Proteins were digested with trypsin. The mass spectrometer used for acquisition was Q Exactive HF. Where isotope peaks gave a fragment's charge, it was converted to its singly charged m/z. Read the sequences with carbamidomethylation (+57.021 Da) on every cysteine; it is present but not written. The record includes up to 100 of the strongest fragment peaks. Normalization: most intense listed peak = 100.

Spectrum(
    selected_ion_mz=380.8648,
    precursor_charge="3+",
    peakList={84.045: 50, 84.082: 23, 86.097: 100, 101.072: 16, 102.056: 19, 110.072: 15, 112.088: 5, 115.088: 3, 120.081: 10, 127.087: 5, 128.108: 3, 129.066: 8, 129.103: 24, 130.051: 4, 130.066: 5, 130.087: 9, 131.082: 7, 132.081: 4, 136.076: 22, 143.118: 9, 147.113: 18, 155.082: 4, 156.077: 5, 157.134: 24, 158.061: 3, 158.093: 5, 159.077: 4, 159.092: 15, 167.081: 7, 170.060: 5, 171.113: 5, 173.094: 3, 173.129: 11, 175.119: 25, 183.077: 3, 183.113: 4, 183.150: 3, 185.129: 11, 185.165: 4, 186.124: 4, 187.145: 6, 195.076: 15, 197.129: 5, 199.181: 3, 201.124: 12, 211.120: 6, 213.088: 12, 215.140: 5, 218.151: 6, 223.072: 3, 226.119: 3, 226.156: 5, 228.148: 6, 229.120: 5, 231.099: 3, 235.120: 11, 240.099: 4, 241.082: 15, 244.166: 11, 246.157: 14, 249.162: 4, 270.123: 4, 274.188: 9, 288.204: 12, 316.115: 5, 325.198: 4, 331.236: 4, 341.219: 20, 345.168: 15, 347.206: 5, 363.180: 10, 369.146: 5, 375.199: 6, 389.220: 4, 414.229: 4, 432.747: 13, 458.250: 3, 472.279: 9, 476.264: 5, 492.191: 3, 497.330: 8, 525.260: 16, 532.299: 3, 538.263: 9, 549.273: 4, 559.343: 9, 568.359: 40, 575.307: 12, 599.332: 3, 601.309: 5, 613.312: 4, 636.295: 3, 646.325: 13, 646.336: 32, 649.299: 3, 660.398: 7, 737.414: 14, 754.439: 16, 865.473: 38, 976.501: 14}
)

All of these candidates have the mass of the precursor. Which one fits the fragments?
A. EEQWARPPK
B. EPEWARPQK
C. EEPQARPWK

A, sequence EEQWARPPK. How many b and y ions does each candidate match? 7 for A, 1 for B and 1 for C.

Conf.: 99%
Peak labels:
| m/z | ion |
|---|---|
| 84.045 | E-18 immonium |
| 568.359 | y5 |
| 865.473 | y7-17 |
| 129.103 | y1-18 |
| 84.082 | K-17 immonium |
| 341.219 | y3 |
| 102.056 | a1 |
| 147.113 | y1 |
| 101.072 | Q immonium |
| 754.439 | y6 |
| 159.092 | W immonium |
| 241.082 | b2-18 |
| 737.414 | y6-17 |
| 244.166 | y2 |
| 130.087 | y1-17 |
| 112.088 | R-17 immonium |
| 171.113 | y3^2 |
| 369.146 | b3-18 |
| 226.156 | y2-18 |
| 249.162 | y4^2 |
| 325.198 | internal ARP |
| 414.229 | internal WAR |
| 231.099 | a2 |